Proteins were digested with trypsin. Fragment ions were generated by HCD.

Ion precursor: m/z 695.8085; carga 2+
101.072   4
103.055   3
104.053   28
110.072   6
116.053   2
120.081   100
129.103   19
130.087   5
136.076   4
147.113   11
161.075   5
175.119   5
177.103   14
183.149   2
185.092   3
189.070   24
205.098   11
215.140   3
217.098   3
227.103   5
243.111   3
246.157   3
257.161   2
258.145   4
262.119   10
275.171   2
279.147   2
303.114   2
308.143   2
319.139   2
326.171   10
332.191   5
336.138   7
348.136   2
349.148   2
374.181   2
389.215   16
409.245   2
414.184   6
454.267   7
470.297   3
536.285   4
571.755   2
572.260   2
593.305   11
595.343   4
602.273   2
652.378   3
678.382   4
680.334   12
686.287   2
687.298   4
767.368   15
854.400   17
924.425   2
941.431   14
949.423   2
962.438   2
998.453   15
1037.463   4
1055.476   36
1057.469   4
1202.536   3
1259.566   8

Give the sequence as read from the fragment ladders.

The precursor at m/z 695.8085 with charge 2+ has a neutral mass of 1389.602 Da.

y ions, from the C-terminus, starting at water plus a proton (19.018):
y1 147.113: +128.095 = K
y2 275.171: +128.058 = Q
y3 332.191: +57.020 = G
y4 389.215: +57.024 = G
y5 536.285: +147.070 = F
y6 593.305: +57.020 = G
y7 680.334: +87.029 = S
y8 767.368: +87.034 = S
y9 854.400: +87.032 = S
y10 941.431: +87.031 = S
y11 998.453: +57.022 = G
y12 1055.476: +57.023 = G
y13 1202.536: +147.060 = F
y14 1259.566: +57.030 = G
Delta mass, final y ion to intact peptide (MH+): 131.04 = M

The b series goes from the N-terminus, and its starting value is a proton (1.007):
b2 189.070: +188.063 = a gap consistent with G + M, or S + T
b3 336.138: +147.068 = F

Matched peptide: MGFGGSSSSGFGGQK. Calculated mass: 1389.598 Da.

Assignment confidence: almost certain
Ions assigned: imm(Q) 101.072, imm(M) 104.053, imm(F) 120.081, y1-H2O 129.103, y1-NH3 130.087, y1 147.113, a2 161.075, int(GF-CO) 177.103, b2 189.070, int(GF) 205.098, int(GGQ) 243.111, y2-H2O 257.161, y2-NH3 258.145, int(GFG) 262.119, y2 275.171, a3 308.143, int(GFGG) 319.139, y3 332.191, b3 336.138, int(FGGS) 349.148, y4 389.215, y5 536.285, y6 593.305, y7 680.334, p-NH3^2 687.298, y8 767.368, y9 854.400, y10 941.431, y11 998.453, y12-H2O 1037.463, y12 1055.476, y13 1202.536, y14 1259.566